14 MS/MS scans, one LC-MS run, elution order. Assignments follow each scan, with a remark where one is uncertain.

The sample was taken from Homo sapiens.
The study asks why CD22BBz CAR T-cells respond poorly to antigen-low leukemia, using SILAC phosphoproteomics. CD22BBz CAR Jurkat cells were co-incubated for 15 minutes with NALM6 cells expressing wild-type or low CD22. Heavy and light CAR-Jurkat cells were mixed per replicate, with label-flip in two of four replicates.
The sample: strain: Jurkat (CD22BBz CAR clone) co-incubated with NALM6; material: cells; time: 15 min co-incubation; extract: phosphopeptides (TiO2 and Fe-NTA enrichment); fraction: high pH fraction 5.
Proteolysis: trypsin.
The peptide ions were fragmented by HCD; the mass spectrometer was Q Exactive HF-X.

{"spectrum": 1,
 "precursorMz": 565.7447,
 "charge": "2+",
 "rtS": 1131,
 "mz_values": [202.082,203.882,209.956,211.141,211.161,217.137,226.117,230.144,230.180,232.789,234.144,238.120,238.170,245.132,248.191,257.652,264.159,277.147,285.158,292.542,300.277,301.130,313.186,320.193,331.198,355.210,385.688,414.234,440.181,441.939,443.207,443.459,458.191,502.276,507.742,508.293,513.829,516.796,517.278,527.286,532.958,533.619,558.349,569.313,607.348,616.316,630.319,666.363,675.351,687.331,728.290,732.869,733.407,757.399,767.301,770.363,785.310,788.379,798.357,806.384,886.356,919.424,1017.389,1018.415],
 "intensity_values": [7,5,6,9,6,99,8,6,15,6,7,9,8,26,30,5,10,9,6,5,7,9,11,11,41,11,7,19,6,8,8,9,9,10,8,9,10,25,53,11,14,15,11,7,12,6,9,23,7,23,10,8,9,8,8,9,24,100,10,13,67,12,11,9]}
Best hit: LMTGSET(ph)PSK, probable, 85% / LMTGS(ph)ETPSK, outside chance, 10%
Ion assignments (first sequence): {"a2": 217.137, "y2": 234.144, "b2": 245.132, "y3-H2O": 313.186, "y3": 331.198, "y4-H3PO4": 414.234, "y6-H3PO4": 630.319, "y7-H3PO4": 687.331, "y6": 728.290, "y7-H2O": 767.301, "y7": 785.310, "y8-H3PO4": 788.379, "y8": 886.356, "y9-H3PO4": 919.424, "y9": 1017.389}

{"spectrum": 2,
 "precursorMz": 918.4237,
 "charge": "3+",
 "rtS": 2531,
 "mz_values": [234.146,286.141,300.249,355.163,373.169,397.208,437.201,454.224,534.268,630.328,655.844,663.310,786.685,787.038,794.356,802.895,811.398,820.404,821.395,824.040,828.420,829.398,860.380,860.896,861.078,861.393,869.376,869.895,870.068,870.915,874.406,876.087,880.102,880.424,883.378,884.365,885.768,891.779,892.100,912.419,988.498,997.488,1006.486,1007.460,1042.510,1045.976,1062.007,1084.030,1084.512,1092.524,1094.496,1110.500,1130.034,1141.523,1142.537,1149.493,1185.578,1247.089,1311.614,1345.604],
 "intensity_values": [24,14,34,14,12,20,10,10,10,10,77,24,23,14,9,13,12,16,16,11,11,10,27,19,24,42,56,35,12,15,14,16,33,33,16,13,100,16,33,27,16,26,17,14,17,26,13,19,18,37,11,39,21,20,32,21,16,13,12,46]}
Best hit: GDLSVTASTRPRS(ph)PVGENADEHYSK, probable, 90%
Ion assignments: {"y2": 234.146, "b3": 286.141, "b4-H2O": 355.163, "b4": 373.169, "y3": 397.208, "b5-H2O": 454.224, "y4": 534.268, "b13-H3PO4++": 655.844, "y5": 663.310, "b15++": 802.895, "y23+++": 861.078, "y15++": 883.378, "precursor-H3PO4+++": 885.768, "precursor-H2O+++": 912.419, "b10": 988.498, "y18-H3PO4++": 1006.486, "b20++": 1045.976, "y20-H3PO4++": 1092.524, "b21++": 1110.500, "b22-H3PO4++": 1130.034, "y20++": 1141.523, "y10": 1149.493, "y22-H3PO4++": 1185.578, "y12": 1345.604}

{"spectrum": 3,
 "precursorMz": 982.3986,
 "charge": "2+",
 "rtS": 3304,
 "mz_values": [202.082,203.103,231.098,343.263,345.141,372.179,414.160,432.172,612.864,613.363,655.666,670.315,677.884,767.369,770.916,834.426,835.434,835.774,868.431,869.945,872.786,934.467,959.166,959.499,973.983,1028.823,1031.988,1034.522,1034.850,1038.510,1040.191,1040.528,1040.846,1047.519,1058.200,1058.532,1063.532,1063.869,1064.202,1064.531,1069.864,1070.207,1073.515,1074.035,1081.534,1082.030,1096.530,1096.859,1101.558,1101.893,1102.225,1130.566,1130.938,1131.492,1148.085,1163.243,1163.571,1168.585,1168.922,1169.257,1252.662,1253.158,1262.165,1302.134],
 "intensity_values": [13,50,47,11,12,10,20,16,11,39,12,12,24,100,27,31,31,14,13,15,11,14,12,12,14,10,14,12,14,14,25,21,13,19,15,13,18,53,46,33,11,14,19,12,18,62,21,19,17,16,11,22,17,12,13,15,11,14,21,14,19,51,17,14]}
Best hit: QNPGDSC(cam)SLGT(ph)PPGQGPQS, outside chance, 35% / QNPGDSC(cam)S(ph)LGTPPGQGPQS, outside chance, 10% / QNPGDS(ph)C(cam)SLGTPPGQGPQS, outside chance, 10%
Ion assignments (first sequence): {"y7": 670.315, "y8": 767.369}

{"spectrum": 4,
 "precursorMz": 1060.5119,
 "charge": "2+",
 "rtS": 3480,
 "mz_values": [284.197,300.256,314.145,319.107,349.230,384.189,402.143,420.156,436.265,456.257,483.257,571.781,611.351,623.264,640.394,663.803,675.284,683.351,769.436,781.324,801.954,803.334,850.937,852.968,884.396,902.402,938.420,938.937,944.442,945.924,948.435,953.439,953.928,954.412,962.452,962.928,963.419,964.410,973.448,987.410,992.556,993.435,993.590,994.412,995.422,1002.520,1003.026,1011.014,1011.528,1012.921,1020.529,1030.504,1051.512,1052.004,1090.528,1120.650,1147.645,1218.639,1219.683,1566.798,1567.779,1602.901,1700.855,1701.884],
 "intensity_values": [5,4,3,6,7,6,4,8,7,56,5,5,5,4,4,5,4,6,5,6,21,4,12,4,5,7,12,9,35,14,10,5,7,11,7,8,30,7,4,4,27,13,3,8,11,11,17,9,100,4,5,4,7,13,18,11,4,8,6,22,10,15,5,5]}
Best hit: C(cam)SATPSAQVKPIVSAS(ph)PPSR, probable, 95%
Ion assignments: {"b3": 319.107, "internal PSAQ": 384.189, "b4-H2O": 402.143, "b4": 420.156, "y4": 456.257, "internal PSAQV": 483.257, "internal PSAQVK": 611.351, "y5": 623.264, "b7": 675.284, "y7-H3PO4": 683.351, "y7": 781.324, "y16-H3PO4++": 801.954, "b8": 803.334, "y16++": 850.937, "b9-H2O": 884.396, "b9": 902.402, "b19++": 973.448, "y10-H3PO4": 992.556, "precursor-H3PO4++": 1011.528, "b10": 1030.504, "precursor-H2O++": 1051.512, "precursor-NH3++": 1052.004, "y10": 1090.528, "y11-H3PO4": 1120.650, "y11": 1218.639, "b16-H3PO4": 1566.798, "y16-H3PO4": 1602.901, "y16": 1700.855}

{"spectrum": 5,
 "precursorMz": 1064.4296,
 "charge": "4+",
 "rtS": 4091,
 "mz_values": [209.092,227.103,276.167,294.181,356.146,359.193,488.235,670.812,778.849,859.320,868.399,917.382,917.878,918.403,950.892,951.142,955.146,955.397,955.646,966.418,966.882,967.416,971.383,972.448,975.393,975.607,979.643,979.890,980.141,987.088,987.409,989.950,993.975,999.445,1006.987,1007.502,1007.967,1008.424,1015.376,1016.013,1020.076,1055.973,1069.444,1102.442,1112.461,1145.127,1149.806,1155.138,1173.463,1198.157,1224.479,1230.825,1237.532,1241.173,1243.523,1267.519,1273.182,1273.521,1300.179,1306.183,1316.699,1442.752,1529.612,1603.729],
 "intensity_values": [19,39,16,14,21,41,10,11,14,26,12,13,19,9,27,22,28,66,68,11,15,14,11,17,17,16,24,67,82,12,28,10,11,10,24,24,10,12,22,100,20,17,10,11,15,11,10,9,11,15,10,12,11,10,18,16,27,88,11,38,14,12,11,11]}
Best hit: EPIPEEQEMDFRPVDEGEEC(cam)S(ph)DSEGSHNEEAKEPDK, uncertain, 50% / EPIPEEQEMDFRPVDEGEEC(cam)SDS(ph)EGSHNEEAKEPDK, outside chance, 5%
Ion assignments (first sequence): {"b2-H2O": 209.092, "b2": 227.103, "y3": 359.193, "y4": 488.235, "y12++": 670.812, "y14++": 778.849, "y17-H3PO4++": 950.892, "b21-H3PO4++": 1243.523}

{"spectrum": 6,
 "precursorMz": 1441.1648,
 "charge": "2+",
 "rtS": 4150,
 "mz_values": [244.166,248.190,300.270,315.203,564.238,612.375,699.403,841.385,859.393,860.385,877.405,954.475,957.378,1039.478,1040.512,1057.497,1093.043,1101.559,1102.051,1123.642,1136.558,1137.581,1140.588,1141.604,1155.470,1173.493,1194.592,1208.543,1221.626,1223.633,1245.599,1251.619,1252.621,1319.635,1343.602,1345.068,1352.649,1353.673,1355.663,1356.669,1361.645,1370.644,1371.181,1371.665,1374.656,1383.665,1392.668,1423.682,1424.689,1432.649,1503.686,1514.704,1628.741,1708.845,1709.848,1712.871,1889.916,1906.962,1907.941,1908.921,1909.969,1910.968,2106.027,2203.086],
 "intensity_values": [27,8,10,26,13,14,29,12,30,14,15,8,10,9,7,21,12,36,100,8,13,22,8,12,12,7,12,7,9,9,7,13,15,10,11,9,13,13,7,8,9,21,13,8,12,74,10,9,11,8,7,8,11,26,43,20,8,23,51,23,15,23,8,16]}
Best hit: AGPEGTS(ph)PPTPTPSTATGGPPEDSPTVAPK, favoured, 75% / AGPEGT(ph)SPPTPTPSTATGGPPEDSPTVAPK, outside chance, 10%
Ion assignments (first sequence): {"y2": 244.166, "y3": 315.203, "y6": 612.375, "y7": 699.403, "b10-H3PO4": 877.405, "b10-H2O": 957.378, "y10": 1040.512, "y23-NH3++": 1093.043, "y23++": 1101.559, "y11": 1137.581, "b12-H2O": 1155.470, "b12": 1173.493, "y12": 1194.592, "y13": 1251.619, "y13 13C": 1252.621, "y14": 1352.649, "y29-H3PO4++": 1356.669, "y15": 1423.682, "y15 13C": 1424.689, "precursor-NH3++": 1432.649, "y18": 1708.845, "y18 13C": 1709.848, "y20-NH3": 1889.916, "y20": 1906.962}

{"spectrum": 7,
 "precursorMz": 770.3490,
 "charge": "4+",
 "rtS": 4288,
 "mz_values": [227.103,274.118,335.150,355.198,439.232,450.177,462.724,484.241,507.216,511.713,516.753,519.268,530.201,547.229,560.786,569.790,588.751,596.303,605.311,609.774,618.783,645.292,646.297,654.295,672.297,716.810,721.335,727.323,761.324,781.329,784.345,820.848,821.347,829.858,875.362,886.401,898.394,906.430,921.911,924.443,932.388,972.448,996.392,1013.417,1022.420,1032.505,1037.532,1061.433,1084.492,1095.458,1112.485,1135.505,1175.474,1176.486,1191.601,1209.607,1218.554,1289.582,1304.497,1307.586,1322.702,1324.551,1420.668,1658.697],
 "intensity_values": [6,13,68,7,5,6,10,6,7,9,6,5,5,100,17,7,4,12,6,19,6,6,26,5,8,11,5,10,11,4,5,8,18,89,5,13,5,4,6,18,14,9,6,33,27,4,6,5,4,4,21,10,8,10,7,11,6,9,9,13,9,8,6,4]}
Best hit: LTHSLS(ph)TSDITAIPEKENEGNDVPDC(cam)R, uncertain, 50% / LTHSLST(ph)SDITAIPEKENEGNDVPDC(cam)R, outside chance, 15% / LTHSLSTS(ph)DITAIPEKENEGNDVPDC(cam)R, outside chance, 15% / LTHS(ph)LSTSDITAIPEKENEGNDVPDC(cam)R, outside chance, 10%
Ion assignments (first sequence): {"internal PE": 227.103, "y4++": 274.118, "y2": 335.150, "internal PEK": 355.198, "b4": 439.232, "y3": 450.177, "b9-H3PO4++": 462.724, "internal PEKE": 484.241, "b9++": 511.713, "b10-H3PO4++": 519.268, "y4-NH3": 530.201, "y4": 547.229, "b11-H3PO4++": 569.790, "b12-H3PO4++": 605.311, "b11-H2O++": 609.774, "b11++": 618.783, "b12-H2O++": 645.292, "y5": 646.297, "b12++": 654.295, "y12++": 716.810, "internal PEKENE": 727.323, "y6": 761.324, "y13++": 781.329, "y14-H2O++": 820.848, "y14-NH3++": 821.347, "y14++": 829.858, "y7": 875.362, "y15++": 886.401, "y16++": 921.911, "b9-H3PO4": 924.443, "y8": 932.388, "y17++": 972.448, "b9": 1022.420, "b10-H3PO4": 1037.532, "y9": 1061.433, "b10": 1135.505, "y10": 1175.474, "y10 13C": 1176.486, "b12-H3PO4": 1209.607, "b12-H2O": 1289.582, "b12": 1307.586, "b13-H3PO4": 1322.702, "b13": 1420.668, "y14": 1658.697}

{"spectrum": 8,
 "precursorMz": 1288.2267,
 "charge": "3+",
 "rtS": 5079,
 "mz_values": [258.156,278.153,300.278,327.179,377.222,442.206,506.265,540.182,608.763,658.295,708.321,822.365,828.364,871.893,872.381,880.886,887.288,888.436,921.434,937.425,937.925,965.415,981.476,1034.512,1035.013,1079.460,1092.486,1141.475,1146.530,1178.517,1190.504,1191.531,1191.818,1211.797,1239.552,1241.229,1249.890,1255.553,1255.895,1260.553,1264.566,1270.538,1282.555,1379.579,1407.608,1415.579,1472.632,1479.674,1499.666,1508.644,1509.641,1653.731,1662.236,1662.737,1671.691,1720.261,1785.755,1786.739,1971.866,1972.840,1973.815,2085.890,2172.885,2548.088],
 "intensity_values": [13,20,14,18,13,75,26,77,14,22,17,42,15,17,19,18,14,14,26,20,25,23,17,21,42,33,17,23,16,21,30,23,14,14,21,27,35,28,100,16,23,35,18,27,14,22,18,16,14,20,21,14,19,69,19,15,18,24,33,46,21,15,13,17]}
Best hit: RTS(ph)DPSAAVNHVSSTTSLGENYEDDDLVNSDEVMK, favoured, 80% / RT(ph)SDPSAAVNHVSSTTSLGENYEDDDLVNSDEVMK, outside chance, 15%
Ion assignments (first sequence): {"b2": 258.156, "y2": 278.153, "b3-H3PO4": 327.179, "y3": 377.222, "b4-H3PO4": 442.206, "y4": 506.265, "b4": 540.182, "b11++": 608.763, "b12++": 658.295, "y6": 708.321, "y7": 822.365, "b17-H2O++": 880.886, "y8": 921.434, "b18-H2O++": 937.425, "b18-NH3++": 937.925, "b9": 965.415, "b10-H3PO4": 981.476, "y9": 1034.512, "b10": 1079.460, "y21-H2O++": 1178.517, "precursor-H3PO4+++": 1255.553, "precursor-H3PO4+++ 13C": 1255.895, "y11": 1264.566, "precursor-NH3+++": 1282.555, "y12": 1379.579, "b14-NH3": 1472.632, "y13": 1508.644, "y13 13C": 1509.641, "y31-NH3++": 1653.731, "y31++": 1662.236, "y31++ 13C": 1662.737, "y14": 1671.691, "y15": 1785.755, "y23": 2548.088}

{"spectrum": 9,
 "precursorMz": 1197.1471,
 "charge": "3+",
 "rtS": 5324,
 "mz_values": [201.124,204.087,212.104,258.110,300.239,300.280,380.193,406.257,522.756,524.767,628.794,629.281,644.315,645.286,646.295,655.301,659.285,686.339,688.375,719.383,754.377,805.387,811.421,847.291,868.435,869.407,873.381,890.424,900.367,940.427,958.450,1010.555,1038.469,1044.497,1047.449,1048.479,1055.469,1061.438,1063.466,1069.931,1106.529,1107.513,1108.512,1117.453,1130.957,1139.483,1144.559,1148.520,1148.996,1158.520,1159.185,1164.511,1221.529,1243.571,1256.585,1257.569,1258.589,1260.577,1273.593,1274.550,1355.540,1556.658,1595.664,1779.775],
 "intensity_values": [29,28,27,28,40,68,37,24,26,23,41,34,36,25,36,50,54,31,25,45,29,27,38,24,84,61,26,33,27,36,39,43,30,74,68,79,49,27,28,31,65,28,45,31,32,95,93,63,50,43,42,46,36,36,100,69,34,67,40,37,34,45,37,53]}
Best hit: IEHTYT(ph)GGVDSDLGEAMSDC(cam)DPDGPLMC(cam)HTTK, uncertain, 50% / IEHT(ph)YTGGVDSDLGEAMSDC(cam)DPDGPLMC(cam)HTTK, outside chance, 20% / IEHTYTGGVDS(ph)DLGEAMSDC(cam)DPDGPLMC(cam)HTTK, outside chance, 15%
Ion assignments (first sequence): {"internal GEA": 258.110, "b3": 380.193, "y9++": 522.756, "y11++": 628.794, "y5-NH3": 629.281, "b5": 644.315, "y5": 646.295, "y7-NH3": 873.381, "y7": 890.424, "y9": 1044.497, "b10-H3PO4": 1055.469, "y19++": 1061.438, "precursor-H3PO4+++": 1164.511, "y11": 1256.585, "b12-H3PO4": 1257.569, "b12": 1355.540, "b15-H3PO4": 1556.658}

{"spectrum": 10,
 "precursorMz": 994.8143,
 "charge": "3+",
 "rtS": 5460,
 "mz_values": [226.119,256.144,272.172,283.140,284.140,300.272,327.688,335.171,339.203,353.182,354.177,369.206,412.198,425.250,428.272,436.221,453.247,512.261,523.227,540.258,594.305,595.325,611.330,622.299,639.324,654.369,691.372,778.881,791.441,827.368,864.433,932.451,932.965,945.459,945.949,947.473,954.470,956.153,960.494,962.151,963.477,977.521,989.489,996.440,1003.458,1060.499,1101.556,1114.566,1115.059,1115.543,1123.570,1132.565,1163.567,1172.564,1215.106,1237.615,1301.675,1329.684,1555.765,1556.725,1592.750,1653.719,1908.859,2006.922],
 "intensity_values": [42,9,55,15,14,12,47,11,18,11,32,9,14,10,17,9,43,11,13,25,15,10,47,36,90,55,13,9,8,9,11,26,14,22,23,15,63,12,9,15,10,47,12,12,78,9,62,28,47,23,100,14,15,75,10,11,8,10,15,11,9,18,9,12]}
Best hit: WPQGAVPQLPPSAPATSEMTTT(ph)PERPR, uncertain, 60% / WPQGAVPQLPPSAPATS(ph)EMTTTPERPR, outside chance, 15% / WPQGAVPQLPPSAPATSEMT(ph)TTPERPR, outside chance, 5% / WPQGAVPQLPPSAPAT(ph)SEMTTTPERPR, outside chance, 5%
Ion assignments (first sequence): {"internal PQ": 226.119, "a2": 256.144, "y2": 272.172, "internal PQG": 283.140, "b2": 284.140, "y5++": 327.688, "internal PQL": 339.203, "internal PPSA": 353.182, "internal PQGA": 354.177, "y6-H3PO4++": 369.206, "b3": 412.198, "y3": 428.272, "internal PQGAV": 453.247, "a5": 512.261, "b5-NH3": 523.227, "b5": 540.258, "a6": 611.330, "b6-NH3": 622.299, "b6": 639.324, "y5": 654.369, "y14++": 827.368, "b8": 864.433, "y18-H3PO4++": 954.470, "b9-NH3": 960.494, "precursor-H3PO4+++": 962.151, "b9": 977.521, "y18++": 1003.458, "y21-H3PO4++": 1123.570, "y21++": 1172.564, "b13": 1329.684, "y14-H3PO4": 1555.765, "y14": 1653.719, "y17": 1908.859}

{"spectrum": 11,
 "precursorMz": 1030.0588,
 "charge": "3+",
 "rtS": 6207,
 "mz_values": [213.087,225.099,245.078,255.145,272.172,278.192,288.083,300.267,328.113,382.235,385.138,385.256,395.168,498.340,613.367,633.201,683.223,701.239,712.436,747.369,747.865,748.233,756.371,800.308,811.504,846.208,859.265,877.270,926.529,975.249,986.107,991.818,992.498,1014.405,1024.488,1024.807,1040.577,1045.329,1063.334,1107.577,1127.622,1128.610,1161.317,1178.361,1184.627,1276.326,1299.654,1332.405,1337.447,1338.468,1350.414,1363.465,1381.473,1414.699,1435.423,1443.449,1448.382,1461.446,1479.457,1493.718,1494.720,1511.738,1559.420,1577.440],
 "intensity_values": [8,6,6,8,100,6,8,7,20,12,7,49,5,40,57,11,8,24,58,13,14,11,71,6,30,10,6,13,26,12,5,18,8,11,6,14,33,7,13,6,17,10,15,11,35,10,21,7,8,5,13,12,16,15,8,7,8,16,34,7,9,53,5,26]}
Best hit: HSTS(ph)GT(ph)DEGEDGDEPDDGSNDVVDLLPR, uncertain, 45% / HST(ph)SGT(ph)DEGEDGDEPDDGSNDVVDLLPR, outside chance, 25% / HST(ph)S(ph)GTDEGEDGDEPDDGSNDVVDLLPR, outside chance, 15% / HS(ph)TSGT(ph)DEGEDGDEPDDGSNDVVDLLPR, outside chance, 5%
Ion assignments (first sequence): {"internal PD": 213.087, "b2": 225.099, "internal DE": 245.078, "y2-NH3": 255.145, "y2": 272.172, "internal DGD": 288.083, "internal PDD": 328.113, "internal PDDG": 385.138, "y3": 385.256, "b4-H3PO4": 395.168, "y4": 498.340, "y5": 613.367, "b6-H3PO4": 633.201, "y6": 712.436, "y14-H2O++": 747.369, "y14-NH3++": 747.865, "b7-H3PO4": 748.233, "y14++": 756.371, "y7": 811.504, "b7": 846.208, "b8-H3PO4": 877.270, "y8": 926.529, "b8": 975.249, "b19++": 1024.807, "y9": 1040.577, "b10-H3PO4": 1063.334, "b10": 1161.317, "b11-H3PO4": 1178.361, "y11": 1184.627, "y12": 1299.654, "b13-H3PO4": 1350.414, "b13": 1448.382, "b14-H3PO4": 1479.457, "y14-H2O": 1493.718, "y14-NH3": 1494.720, "y14": 1511.738, "b14-H2O": 1559.420, "b14": 1577.440}

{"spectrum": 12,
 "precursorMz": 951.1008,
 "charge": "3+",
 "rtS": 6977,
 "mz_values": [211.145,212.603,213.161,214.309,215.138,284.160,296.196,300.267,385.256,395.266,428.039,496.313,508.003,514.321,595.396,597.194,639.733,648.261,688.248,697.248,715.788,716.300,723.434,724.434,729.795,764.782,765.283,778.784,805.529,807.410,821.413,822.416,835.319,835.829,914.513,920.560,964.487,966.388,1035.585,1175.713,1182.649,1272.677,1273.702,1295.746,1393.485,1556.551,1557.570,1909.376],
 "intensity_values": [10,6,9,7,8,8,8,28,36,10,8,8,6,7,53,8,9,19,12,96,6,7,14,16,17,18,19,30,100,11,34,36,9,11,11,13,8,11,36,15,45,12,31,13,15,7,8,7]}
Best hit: TVHRDS(ph)EEEDDYLFDDPLPIPLR, favoured, 70% / T(ph)VHRDSEEEDDYLFDDPLPIPLR, outside chance, 20%
Ion assignments (first sequence): {"internal PL": 211.145, "y3": 385.256, "y5": 595.396, "b10++": 639.733, "b11-H3PO4++": 648.261, "b11-H2O++": 688.248, "b11++": 697.248, "b12-H3PO4++": 729.795, "b12++": 778.784, "y7": 805.529, "b13++": 835.319, "y8": 920.560, "b15++": 966.388, "y9": 1035.585, "y10": 1182.649, "y11": 1295.746, "b11": 1393.485, "b12": 1556.551}

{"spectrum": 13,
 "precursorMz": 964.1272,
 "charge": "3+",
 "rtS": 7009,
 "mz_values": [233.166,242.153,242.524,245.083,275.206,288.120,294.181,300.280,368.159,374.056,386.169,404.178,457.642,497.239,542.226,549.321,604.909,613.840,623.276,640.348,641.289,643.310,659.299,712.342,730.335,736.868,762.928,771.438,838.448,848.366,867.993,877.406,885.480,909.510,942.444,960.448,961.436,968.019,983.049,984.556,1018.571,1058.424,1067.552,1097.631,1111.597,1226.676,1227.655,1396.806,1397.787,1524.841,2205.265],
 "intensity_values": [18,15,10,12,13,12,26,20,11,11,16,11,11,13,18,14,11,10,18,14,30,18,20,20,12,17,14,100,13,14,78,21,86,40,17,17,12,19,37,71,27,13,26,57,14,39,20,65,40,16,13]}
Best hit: SSGTAS(ph)SVAFT(ph)PLQGLEIVNPQAAEKK, uncertain, 50% / SSGTASS(ph)VAFT(ph)PLQGLEIVNPQAAEKK, outside chance, 20% / S(ph)SGTASSVAFT(ph)PLQGLEIVNPQAAEKK, outside chance, 10% / SS(ph)GTASSVAFT(ph)PLQGLEIVNPQAAEKK, outside chance, 5%
Ion assignments (first sequence): {"y2": 275.206, "b5-H2O": 386.169, "b5": 404.178, "internal PQAAE": 497.239, "y10++": 549.321, "y11++": 613.840, "b8-H3PO4": 659.299, "b9-H3PO4": 730.335, "y14++": 762.928, "y7": 771.438, "y16++": 867.993, "b10-H3PO4": 877.406, "y8": 885.480, "y17-H3PO4++": 909.510, "y18-H3PO4++": 983.049, "y9": 984.556, "y19-H3PO4++": 1018.571, "b11-H3PO4": 1058.424, "y19++": 1067.552, "y10": 1097.631, "y11": 1226.676, "y14": 1524.841}

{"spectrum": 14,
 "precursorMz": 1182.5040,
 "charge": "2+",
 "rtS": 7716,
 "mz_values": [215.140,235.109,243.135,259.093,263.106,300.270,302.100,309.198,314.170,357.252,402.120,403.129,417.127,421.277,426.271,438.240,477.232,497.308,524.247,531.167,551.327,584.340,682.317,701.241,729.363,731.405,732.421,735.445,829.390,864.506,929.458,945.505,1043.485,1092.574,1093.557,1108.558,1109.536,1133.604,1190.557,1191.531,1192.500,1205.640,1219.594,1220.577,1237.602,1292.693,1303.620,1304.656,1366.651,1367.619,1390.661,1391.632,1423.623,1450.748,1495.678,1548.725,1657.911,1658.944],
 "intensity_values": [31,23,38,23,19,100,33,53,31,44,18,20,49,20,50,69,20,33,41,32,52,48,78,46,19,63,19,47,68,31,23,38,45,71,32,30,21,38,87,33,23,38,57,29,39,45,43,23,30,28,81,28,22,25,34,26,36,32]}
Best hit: (ac)-AADDDNGDGTSLFDVFSAS(ph)PLK, secure, 99%
Ion assignments: {"internal FS": 235.109, "internal ADD": 302.100, "y3": 357.252, "internal ADDD": 417.127, "y4-H3PO4": 426.271, "y5-H3PO4": 497.308, "y4": 524.247, "y6-H3PO4": 584.340, "y6": 682.317, "b7": 701.241, "y7-H3PO4": 731.405, "y7": 829.390, "y9-H3PO4": 945.505, "y9": 1043.485, "y10-H3PO4": 1092.574, "y10": 1190.557, "y11-H3PO4": 1205.640, "y12-H3PO4": 1292.693, "y11": 1303.620, "y12": 1390.661, "y14-H3PO4": 1450.748, "y14": 1548.725}